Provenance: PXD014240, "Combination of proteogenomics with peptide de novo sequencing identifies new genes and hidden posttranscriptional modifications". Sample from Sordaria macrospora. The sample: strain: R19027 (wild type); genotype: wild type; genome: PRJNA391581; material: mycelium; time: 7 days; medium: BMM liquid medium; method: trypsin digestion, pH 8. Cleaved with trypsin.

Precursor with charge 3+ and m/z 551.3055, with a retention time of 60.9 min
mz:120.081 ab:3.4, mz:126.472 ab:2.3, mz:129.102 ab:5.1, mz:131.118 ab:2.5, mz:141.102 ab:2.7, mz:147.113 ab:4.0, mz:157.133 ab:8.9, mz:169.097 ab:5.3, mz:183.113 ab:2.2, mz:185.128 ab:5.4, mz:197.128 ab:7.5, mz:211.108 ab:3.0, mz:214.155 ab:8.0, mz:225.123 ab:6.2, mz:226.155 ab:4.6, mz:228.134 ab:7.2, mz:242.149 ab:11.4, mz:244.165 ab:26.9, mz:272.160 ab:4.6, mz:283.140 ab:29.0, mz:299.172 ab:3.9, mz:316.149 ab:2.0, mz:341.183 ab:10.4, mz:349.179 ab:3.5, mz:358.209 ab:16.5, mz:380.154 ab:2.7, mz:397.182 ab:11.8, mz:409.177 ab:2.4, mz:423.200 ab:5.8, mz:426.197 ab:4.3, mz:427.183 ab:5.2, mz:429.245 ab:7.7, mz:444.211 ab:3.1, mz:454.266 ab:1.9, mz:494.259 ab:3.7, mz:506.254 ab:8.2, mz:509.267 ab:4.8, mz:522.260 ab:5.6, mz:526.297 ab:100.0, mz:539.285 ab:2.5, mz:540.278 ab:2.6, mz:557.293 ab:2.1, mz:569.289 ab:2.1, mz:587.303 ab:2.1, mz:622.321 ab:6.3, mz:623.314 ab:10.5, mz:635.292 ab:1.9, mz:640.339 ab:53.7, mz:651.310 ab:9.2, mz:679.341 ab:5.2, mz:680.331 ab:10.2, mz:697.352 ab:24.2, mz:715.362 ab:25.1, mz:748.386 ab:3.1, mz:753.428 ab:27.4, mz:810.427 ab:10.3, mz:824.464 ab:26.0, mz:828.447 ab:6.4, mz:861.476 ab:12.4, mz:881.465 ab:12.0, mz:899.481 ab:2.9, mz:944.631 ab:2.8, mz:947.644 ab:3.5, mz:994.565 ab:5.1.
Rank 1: QIDSITGLALNPANPK (99%)
Intensity explained: 81% | Organism: Sordaria macrospora | Neutral mass: 1650.895 Da
Explained peaks:
mz:120.081 ab:3.4 ?, mz:126.472 ab:2.3 ?, mz:129.102 ab:5.1 y1-H2O, mz:131.118 ab:2.5 ?, mz:141.102 ab:2.7 internal PA-CO, mz:147.113 ab:4.0 y1, mz:157.133 ab:8.9 internal LA-CO, mz:169.097 ab:5.3 internal PA, mz:183.113 ab:2.2 ?, mz:185.128 ab:5.4 internal LA, mz:197.128 ab:7.5 ?, mz:211.108 ab:3.0 ?, mz:214.155 ab:8.0 a2, mz:225.123 ab:6.2 b2-NH3, mz:226.155 ab:4.6 y2-H2O, mz:228.134 ab:7.2 internal LN, mz:242.149 ab:11.4 b2, mz:244.165 ab:26.9 y2, mz:272.160 ab:4.6 internal ITG, mz:283.140 ab:29.0 internal NPA, mz:299.172 ab:3.9 internal ALN, mz:316.149 ab:2.0 internal IDS, mz:341.183 ab:10.4 y3-NH3, mz:349.179 ab:3.5 ?, mz:358.209 ab:16.5 y3, mz:380.154 ab:2.7 ?, mz:397.182 ab:11.8 internal NPAN, mz:409.177 ab:2.4 ?, mz:423.200 ab:5.8 ?, mz:426.197 ab:4.3 b4-H2O, mz:427.183 ab:5.2 b4-NH3, mz:429.245 ab:7.7 y4, mz:444.211 ab:3.1 b4, mz:454.266 ab:1.9 ?, mz:494.259 ab:3.7 ?, mz:506.254 ab:8.2 ?, mz:509.267 ab:4.8 y5-NH3, mz:522.260 ab:5.6 ?, mz:526.297 ab:100.0 y5, mz:539.285 ab:2.5 b5-H2O, mz:540.278 ab:2.6 ?, mz:557.293 ab:2.1 b5, mz:569.289 ab:2.1 ?, mz:587.303 ab:2.1 ?, mz:622.321 ab:6.3 ?, mz:623.314 ab:10.5 y6-NH3, mz:635.292 ab:1.9 ?, mz:640.339 ab:53.7 y6, mz:651.310 ab:9.2 ?, mz:679.341 ab:5.2 ?, mz:680.331 ab:10.2 ?, mz:697.352 ab:24.2 b7-H2O, mz:715.362 ab:25.1 b7, mz:748.386 ab:3.1 ?, mz:753.428 ab:27.4 y7, mz:810.427 ab:10.3 b8-H2O, mz:824.464 ab:26.0 y8, mz:828.447 ab:6.4 b8, mz:861.476 ab:12.4 ?, mz:881.465 ab:12.0 b9-H2O, mz:899.481 ab:2.9 b9, mz:944.631 ab:2.8 ?, mz:947.644 ab:3.5 ?, mz:994.565 ab:5.1 y10.